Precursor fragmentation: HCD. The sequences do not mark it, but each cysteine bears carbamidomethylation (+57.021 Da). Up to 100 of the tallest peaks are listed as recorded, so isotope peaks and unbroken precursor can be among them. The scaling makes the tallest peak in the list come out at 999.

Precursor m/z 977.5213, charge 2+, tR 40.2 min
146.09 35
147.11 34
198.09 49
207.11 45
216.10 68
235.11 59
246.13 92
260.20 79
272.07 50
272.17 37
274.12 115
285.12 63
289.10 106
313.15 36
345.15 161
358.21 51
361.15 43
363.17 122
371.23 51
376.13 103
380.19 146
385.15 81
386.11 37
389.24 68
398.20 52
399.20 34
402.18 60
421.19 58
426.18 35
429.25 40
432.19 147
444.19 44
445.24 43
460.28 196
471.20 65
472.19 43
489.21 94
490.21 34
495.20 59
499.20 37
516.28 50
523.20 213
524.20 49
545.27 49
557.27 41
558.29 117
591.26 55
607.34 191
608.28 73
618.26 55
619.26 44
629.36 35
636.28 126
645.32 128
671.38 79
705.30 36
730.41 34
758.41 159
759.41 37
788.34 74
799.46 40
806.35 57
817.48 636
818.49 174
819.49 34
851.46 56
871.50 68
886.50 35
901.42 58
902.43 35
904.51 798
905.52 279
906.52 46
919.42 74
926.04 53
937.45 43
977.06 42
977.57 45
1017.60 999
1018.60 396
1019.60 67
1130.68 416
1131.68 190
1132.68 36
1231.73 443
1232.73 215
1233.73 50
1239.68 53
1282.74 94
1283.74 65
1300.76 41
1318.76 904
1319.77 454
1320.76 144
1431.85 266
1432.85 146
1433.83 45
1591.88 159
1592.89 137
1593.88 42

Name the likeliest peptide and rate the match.
FSQCLSTIISPLFAELK
Reliability: 0.99

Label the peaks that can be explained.
1017.60,y9
1318.76,y12
904.51,y8
817.48,y7
1319.77,y12 isotope
1231.73,y11
1130.68,y10
1018.60,y9 isotope
905.52,y8 isotope
1431.85,y13
1232.73,y11 isotope
523.20,b4
460.28,y4
607.34,y5
1131.68,y10 isotope
818.49,y7 isotope
345.15,b3-H2O
1591.88,y14
1432.85,y13 isotope
1320.76,y12 2nd isotope
1592.89,y14 isotope
636.28,b5
363.17,b3
558.29,int. PLFAE
274.12,int. CL
289.10,int. QC
376.13,int. SQC
489.21,int. SQCL
246.13,int. CL-CO
260.20,y2
671.38,int. PLFAEL
389.24,y3
216.10,int. SQ
1019.60,y9 2nd isotope
402.18,int. QCL
495.20,a4
235.11,b2
806.35,b7-H2O
618.26,b5-H2O
358.21,int. PLF
371.23,y3-H2O
1233.73,y11 2nd isotope
524.20,b4 isotope
198.09,int. SQ-H2O
906.52,y8 2nd isotope
207.11,a2
619.26,b5-NH3
361.15,int. CLS
445.24,int. SPLF
937.45,b8
1300.76,y12-H2O
429.25,int. PLFA
705.30,b6-H2O
886.50,y8-H2O
147.11,y1
819.49,y7 2nd isotope
490.21,int. SQCL isotope